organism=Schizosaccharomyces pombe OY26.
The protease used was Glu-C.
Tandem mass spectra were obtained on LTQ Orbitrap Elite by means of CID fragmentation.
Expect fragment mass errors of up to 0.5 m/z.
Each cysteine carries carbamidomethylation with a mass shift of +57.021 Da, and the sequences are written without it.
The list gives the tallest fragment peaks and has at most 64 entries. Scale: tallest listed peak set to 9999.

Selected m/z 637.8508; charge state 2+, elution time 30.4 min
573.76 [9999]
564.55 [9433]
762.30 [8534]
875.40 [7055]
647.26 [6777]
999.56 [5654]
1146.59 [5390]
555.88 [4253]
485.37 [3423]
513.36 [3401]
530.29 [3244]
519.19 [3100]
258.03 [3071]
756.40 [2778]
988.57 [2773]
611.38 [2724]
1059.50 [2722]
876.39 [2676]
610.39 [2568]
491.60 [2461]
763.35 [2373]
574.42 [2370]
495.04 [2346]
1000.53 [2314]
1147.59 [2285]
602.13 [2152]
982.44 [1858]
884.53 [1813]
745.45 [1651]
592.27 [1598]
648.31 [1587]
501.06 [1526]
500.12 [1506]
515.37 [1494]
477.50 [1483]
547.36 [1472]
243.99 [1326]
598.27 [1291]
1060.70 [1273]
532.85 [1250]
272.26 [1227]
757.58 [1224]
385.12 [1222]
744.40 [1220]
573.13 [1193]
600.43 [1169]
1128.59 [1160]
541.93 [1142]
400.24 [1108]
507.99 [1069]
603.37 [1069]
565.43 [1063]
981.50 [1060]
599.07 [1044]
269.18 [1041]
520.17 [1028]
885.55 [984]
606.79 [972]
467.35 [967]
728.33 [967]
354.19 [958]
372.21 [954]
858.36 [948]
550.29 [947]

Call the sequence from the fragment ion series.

Precursor neutral mass is 1273.687 Da (m/z 637.8508, charge state 2+).

The y ladder begins at 19.018 (water plus a proton) and is read from the C-terminus:
y(n) 519.19: +500.17 = unidentified residues
y(n) 647.26: +128.07 = K/Q
y(n) 762.30: +115.04 = D
y(n) 875.40: +113.10 = L/I
y(n) 988.57: +113.17 = L/I
y(n) 1059.50: +70.93 = A
y(n) 1146.59: +87.09 = S
MH+ - last y ion: 128.10 = K/Q

Series: b; read from: N-terminus; start: a proton (1.007):
b(n) 400.24: +399.23 = unidentified residues
b(n) 513.36: +113.12 = L/I
b(n) 756.40: +243.04 = tentatively D + K/Q, or E + N, or G + W, or R + S, order unknown
b(n) 884.53: +128.13 = K/Q
b(n) 999.56: +115.03 = D
Last b -> MH+ - H2O (whole peptide): 257.12 = tentatively A + W, or C(+57.02) + P, or E + K/Q, or R + T, order unknown

Putting the steps together: (K/Q)SALLD(K/Q)(K/Q)D<257.12>. This is not a full sequence. L = Leu or Ile.

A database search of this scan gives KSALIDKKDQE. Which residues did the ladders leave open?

QE accounts for the 257.12 gap (calc. 257.101).
Its calculated mass is 1273.688 Da, and the precursor gives 1273.687.

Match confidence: 99%
Peak labels:
258.03 → y2-H2O
269.18 → b3-H2O
372.21 → a4
400.24 → b4
513.36 → b5
519.19 → y4
520.17 → y4 13C
530.29 → y9²⁺
573.76 → y10²⁺
610.39 → b6-H2O
611.38 → b6-NH3
647.26 → y5
648.31 → y5 13C
756.40 → b7
757.58 → b7 13C
762.30 → y6
763.35 → y6 13C
858.36 → y7-NH3
875.40 → y7
876.39 → y7 13C
884.53 → b8
885.55 → b8 13C
981.50 → b9-H2O
982.44 → b9-NH3
988.57 → y8
999.56 → b9
1000.53 → b9 13C
1059.50 → y9
1060.70 → y9 13C
1128.59 → y10-H2O
1146.59 → y10
1147.59 → y10 13C